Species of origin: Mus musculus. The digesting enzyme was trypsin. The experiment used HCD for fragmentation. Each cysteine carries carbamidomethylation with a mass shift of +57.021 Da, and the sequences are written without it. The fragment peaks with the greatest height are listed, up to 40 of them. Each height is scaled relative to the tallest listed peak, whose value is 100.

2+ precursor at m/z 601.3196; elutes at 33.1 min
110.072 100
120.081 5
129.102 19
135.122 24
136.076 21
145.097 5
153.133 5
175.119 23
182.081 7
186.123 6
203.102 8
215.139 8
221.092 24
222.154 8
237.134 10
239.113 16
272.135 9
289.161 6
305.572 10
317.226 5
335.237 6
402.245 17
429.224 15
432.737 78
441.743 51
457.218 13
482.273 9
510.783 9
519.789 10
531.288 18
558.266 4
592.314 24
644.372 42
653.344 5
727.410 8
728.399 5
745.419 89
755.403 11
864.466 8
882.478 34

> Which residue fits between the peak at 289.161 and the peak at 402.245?
The separation is 113.084, consistent with leucine or isoleucine (L/I) at residue mass 113.084.

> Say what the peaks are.
imm. H 110.072, imm. Y 136.076, y_1 175.119, int. TL 215.139, b_2 221.092, int. VH 237.134, int. HT 239.113, y_2-NH3 272.135, y_2 289.161, y_3 402.245, a_4 429.224, y_7-H2O^2 432.737, y_7^2 441.743, b_4 457.218, y_8-H2O^2 482.273, y_9-H2O^2 510.783, y_9^2 519.789, y_4 531.288, b_5 558.266, prec-H2O^2 592.314, y_5 644.372, b_6-H2O 653.344, y_6-H2O 727.410, y_6-NH3 728.399, y_6 745.419, y_7-H2O 864.466, y_7 882.478

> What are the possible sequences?
YGVHTLEINR
Probability: 99%

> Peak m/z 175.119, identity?
m/z 175.119 = y_1; the last residue (R), charge 1+.